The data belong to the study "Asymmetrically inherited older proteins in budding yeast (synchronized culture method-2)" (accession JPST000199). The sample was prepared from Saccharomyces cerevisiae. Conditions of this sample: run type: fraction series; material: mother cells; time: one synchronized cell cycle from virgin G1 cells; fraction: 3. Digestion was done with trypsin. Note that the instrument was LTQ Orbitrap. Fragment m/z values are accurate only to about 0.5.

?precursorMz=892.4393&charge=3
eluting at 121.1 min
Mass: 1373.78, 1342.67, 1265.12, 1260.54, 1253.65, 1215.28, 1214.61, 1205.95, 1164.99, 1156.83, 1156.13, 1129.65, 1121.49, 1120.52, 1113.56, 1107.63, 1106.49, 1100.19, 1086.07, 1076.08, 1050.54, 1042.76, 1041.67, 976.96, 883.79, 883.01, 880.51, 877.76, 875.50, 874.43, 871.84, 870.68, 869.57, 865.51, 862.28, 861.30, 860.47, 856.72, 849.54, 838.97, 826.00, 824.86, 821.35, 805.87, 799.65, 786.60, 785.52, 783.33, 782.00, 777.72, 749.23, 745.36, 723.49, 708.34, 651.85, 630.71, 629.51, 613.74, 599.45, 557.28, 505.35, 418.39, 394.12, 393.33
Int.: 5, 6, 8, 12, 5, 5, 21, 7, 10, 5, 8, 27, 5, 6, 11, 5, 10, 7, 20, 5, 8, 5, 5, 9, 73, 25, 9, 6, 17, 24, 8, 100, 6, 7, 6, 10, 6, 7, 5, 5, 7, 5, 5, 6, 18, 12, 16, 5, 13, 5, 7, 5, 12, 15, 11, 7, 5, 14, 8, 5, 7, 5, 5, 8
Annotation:
y(4) 418.39
y(5) 505.35
y(7) 723.49
y(8) 870.68
y(10) 1113.56
y(10)++ 557.28
y(11) 1260.54
y(12) 1373.78
y(15)++ 865.51
b(11)++ 651.85
b(12)++ 708.34
b(13)++ 782.00
b(14)++ 838.97
b(16)++ 976.96
b(17)++ 1050.54
b(19)++ 1129.65
b(20)++ 1164.99
b(21)++ 1214.61
b(22)++ 1265.12
y(8) iso1 871.84
What it could be:
1. AYRDDPDLENLLFNEFFASAVTK (confidence 0.99)
Mods: none
Calculated monoisotopic mass: 2674.2915 Da
Error: +1.7 ppm
Explained intensity: 41%
Cleavages seen: 13 of 22
Organism: Saccharomyces cerevisiae
Residues whose order the peaks leave open: A1-L8, E9-L11